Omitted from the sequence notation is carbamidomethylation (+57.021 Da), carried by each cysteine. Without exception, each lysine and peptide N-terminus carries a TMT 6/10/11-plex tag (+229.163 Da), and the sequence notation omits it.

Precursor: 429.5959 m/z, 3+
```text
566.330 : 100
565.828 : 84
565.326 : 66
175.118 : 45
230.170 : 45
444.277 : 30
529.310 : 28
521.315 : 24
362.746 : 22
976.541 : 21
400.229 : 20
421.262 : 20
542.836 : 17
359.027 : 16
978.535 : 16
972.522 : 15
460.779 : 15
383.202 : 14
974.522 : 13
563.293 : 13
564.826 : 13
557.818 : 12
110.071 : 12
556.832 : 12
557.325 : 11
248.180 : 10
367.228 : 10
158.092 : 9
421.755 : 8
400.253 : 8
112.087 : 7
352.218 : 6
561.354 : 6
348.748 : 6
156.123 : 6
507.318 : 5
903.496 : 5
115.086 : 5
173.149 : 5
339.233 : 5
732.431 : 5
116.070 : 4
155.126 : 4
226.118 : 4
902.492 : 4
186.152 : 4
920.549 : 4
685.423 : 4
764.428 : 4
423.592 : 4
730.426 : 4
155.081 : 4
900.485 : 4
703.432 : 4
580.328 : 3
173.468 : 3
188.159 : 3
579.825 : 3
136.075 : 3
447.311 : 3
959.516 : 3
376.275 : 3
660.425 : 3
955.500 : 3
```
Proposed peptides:
- HKYPGAR [high, 98%]
Elemental formula: C53[13C]8H97N15[15N]2O13; Mass error: -0.2 ppm; Intensity explained: 34%; Bond coverage: 5 of 6; Protein: Large ribosomal subunit protein uL29m (CTHT_0029680, G0S8F3)
Fragment annotation: 110.071 is imm. H, 112.087 is imm. R-NH3, 136.075 is imm. Y, 158.092 is y1-NH3, 175.118 is y1, 226.118 is int(PGA), 230.170 is whole tag, 339.233 is a1, 362.746 is b2(2+), 367.228 is b1, 383.202 is y4-NH3, 400.229 is y4, 423.592 is p-H2O(3+), 444.277 is b3(2+), 460.779 is y6(2+), 521.315 is b5(2+), 556.832 is b6(2+), 563.293 is y5, 920.549 is y6

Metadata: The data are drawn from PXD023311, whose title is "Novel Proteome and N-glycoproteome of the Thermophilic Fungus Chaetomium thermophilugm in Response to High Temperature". Biological source: Thermochaetoides thermophila. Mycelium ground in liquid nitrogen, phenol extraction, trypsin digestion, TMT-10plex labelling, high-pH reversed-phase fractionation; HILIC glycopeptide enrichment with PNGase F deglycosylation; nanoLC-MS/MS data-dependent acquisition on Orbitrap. Sample details: strain: CGMCC 3.17990; material: mycelium; medium: CCM medium; time: 3 days growth; temperature: 30, 50 and 55 °C mixed in one TMT set; fraction: 12. Peptides were produced with trypsin as the protease. Precursors were fragmented using HCD; instrument: Q Exactive Plus.